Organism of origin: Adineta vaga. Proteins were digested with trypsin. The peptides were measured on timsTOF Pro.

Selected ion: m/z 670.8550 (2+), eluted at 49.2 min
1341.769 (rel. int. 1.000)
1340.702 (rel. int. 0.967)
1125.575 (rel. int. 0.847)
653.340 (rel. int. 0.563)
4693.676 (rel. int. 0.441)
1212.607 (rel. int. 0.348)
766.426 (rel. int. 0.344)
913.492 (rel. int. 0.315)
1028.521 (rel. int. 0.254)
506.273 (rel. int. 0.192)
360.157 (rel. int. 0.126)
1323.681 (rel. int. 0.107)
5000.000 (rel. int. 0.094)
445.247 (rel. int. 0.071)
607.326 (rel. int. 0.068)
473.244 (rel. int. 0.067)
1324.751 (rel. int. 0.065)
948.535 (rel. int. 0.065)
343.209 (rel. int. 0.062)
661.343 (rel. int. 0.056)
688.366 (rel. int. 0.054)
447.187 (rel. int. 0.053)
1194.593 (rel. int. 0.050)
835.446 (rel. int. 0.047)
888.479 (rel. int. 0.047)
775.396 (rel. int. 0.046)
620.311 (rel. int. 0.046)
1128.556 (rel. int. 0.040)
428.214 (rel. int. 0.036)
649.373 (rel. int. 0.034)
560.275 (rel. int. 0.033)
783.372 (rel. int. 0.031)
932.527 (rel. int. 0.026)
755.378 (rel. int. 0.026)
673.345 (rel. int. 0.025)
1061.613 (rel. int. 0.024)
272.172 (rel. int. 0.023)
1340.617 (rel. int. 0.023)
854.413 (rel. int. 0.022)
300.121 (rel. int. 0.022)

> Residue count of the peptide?
11 residues long.

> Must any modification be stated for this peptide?
No, none.

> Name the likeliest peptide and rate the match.
KSPDFIFYAPR, high

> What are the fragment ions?
ion	m/z
y2	272.172
y3	343.209
y4	506.273
y5	653.340
y6	766.426
y7	913.492
y8	1028.521
y9	1125.575
y10	1212.607
b4	428.214
b6	688.366
y10-H2O	1194.593
p	1340.702
internal SPD	300.121
internal PDF	360.157
internal SPDF	447.187
internal PDFI	473.244
internal PDFIF	620.311
internal PDFIFY	783.372

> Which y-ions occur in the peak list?
y2, y3, y4, y5, y6, y7, y8, y9 and y10.

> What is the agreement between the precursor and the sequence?
Since the calculated m/z is 670.8535, the error works out to +2.2 ppm.

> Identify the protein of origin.
FERM domain-containing protein (EDS130_LOCUS2956, A0A816DHC1, Adineta ricciae), residues 254 to 264 (shared; other genes: 2).

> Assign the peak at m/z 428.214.
m/z 428.214 corresponds to b4, i.e. the first 4 residues (KSPD), charge 1+.